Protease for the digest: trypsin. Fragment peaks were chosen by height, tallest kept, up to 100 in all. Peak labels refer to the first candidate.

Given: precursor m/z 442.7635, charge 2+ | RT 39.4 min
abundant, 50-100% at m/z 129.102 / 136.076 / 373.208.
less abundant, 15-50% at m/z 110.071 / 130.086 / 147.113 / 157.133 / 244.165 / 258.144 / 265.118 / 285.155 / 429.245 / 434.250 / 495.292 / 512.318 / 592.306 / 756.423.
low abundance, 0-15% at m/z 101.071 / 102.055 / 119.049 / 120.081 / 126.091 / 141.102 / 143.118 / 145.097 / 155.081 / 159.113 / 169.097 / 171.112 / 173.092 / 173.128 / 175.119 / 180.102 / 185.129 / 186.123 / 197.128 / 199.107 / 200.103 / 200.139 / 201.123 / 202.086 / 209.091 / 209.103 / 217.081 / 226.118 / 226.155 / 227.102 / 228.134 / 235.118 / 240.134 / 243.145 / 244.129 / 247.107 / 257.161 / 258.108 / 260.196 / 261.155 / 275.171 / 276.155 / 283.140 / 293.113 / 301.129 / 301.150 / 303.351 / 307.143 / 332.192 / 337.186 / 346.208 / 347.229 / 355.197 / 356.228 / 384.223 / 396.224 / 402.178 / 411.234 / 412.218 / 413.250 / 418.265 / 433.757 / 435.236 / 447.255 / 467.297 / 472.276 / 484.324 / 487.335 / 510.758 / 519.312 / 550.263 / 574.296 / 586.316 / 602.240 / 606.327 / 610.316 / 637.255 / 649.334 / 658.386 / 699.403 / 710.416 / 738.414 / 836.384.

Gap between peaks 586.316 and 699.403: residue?
Difference 113.087, in line with leucine or isoleucine (L/I) (residue mass 113.084).

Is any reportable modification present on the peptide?
No, there is none to report.

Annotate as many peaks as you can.
147.113 = y1, 276.155 = y2, 373.208 = y3, 472.276 = y4, 586.316 = y5, 699.403 = y6, 756.423 = y7, 186.123 = b2, 413.250 = b4, 512.318 = b5, 738.414 = b7, 129.102 = y1-18, 130.086 = y1-17, 258.144 = y2-18, 355.197 = y3-18, 169.097 = b2-17, 396.224 = b4-17, 495.292 = b5-17, 484.324 = a5, 710.416 = a7, 433.757 = precursor-18^2+, 434.250 = precursor-17^2+, 285.155 = int(GLN), 384.223 = int(GLNV), 102.055 = immonium E

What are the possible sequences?
KGLNVPEK
ID confidence: 99%

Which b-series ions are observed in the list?
b2, b4, b5 and b7.

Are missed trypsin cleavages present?
The count is 1, after K1.